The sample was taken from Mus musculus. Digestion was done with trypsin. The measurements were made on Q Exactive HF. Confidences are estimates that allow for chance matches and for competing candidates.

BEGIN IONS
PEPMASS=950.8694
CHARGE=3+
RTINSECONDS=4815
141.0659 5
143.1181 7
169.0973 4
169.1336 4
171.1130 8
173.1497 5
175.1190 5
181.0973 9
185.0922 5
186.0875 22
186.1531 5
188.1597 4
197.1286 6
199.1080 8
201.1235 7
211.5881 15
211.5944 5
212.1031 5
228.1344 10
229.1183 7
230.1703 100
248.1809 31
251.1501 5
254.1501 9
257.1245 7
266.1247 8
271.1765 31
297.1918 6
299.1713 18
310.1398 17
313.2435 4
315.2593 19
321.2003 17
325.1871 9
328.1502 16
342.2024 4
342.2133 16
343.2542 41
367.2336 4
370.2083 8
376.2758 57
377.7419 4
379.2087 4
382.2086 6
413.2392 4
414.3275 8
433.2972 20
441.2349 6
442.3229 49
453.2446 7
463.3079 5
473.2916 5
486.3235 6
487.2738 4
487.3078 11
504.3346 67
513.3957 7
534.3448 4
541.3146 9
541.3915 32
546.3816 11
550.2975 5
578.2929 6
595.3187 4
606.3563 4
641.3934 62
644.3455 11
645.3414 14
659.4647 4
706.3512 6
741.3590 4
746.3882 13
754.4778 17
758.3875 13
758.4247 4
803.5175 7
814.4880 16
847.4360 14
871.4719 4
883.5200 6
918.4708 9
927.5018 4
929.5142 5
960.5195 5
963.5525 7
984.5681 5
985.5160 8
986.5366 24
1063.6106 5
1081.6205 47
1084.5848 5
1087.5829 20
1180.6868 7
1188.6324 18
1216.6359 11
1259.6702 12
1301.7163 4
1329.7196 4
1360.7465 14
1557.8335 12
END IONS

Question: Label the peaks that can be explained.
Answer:
y1+ 376.2758
y2+ 504.3346
y3+ 641.3934
y3++ 321.2003
y4+ 754.4778
y4++ 377.7419
y5+ 883.5200
y6+ 984.5681
y7+ 1081.6205
y7++ 541.3146
y8+ 1180.6868
b3+ 186.0875
b4+ 299.1713
b5+ 370.2083
b11+ 1216.6359
b12+ 1329.7196
b14+ 1557.8335
y2-H2O+ 486.3235
y2-NH3+ 487.3078
y7-H2O+ 1063.6106
b6-H2O+ 453.2446
b10-NH3+ 1084.5848
a4+ 271.1765
a5+ 342.2133
int(GGL) 228.1344
int(PTE-H2O) 310.1398
int(PTE) 328.1502
int(DIL) 342.2024
int(IHQ) 379.2087
int(PTEI) 441.2349
int(PTEIH) 578.2929
int(GDK[+229.1629]D) 645.3414
int(PTEIHQ) 706.3512
cleaved tag 230.1703

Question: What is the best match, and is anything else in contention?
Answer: AGGLATTGDK[+229.1629]DILDIVPTEIHQK[+229.1629] [confident, 99%]

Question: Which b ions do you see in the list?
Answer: b3, b4, b5, b11, b12 and b14.

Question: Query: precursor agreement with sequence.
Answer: Against the calculated m/z of 950.8707, the error is -1.4 ppm.

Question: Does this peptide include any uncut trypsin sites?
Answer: It contains 1, located after K10.

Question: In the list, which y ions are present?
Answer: y1, y2, y3, y4, y5, y6, y7 and y8.